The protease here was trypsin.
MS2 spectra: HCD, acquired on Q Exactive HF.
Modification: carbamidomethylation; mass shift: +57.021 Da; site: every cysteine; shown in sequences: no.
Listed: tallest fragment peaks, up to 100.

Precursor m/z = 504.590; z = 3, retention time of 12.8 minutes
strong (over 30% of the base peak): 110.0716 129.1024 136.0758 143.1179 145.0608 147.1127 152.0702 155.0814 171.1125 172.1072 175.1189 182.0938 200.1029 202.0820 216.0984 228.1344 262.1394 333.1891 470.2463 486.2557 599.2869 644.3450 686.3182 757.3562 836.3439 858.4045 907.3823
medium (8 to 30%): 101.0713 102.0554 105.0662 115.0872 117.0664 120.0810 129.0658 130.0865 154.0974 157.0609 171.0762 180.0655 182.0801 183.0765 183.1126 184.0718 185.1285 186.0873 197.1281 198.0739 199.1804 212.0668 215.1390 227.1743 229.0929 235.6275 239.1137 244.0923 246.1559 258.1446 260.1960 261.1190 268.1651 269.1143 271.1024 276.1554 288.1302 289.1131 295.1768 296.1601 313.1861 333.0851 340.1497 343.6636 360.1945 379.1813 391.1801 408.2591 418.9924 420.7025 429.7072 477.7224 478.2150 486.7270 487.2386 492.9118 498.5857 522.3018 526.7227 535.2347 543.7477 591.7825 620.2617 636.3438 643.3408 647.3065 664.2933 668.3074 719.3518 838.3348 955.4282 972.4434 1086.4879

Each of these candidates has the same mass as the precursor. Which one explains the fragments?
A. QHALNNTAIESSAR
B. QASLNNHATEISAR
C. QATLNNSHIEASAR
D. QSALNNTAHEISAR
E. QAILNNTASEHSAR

Chosen: E (QAILNNTASEHSAR). Ion types: b and y; matched: 3 for A, 4 for B, 4 for C, 4 for D and 18 for E.

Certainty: 0.99
Explained peaks:
a_1 101.0713
imm. E 102.0554
imm. H 110.0716
a_2 172.1072
y_1 175.1189
b_2-H2O 182.0938
b_2-NH3 183.0765
b_2 200.1029
y_4++ 235.6275
y_2 246.1559
b_3-H2O 295.1768
b_3-NH3 296.1601
b_3 313.1861
y_3 333.1891
y_6++ 343.6636
y_7++ 379.1813
b_4-H2O 408.2591
y_8-H2O++ 420.7025
y_8++ 429.7072
y_4 470.2463
y_9-H2O++ 477.7224
y_9-NH3++ 478.2150
y_9++ 486.7270
precursor-H2O+++ 498.5857
b_5-H2O 522.3018
y_10-NH3++ 535.2347
y_10++ 543.7477
y_11-NH3++ 591.7825
y_5 599.2869
b_6-H2O 636.3438
y_6-H2O 668.3074
y_6 686.3182
y_7 757.3562
y_8 858.4045
y_9-NH3 955.4282
y_9 972.4434
y_10 1086.4879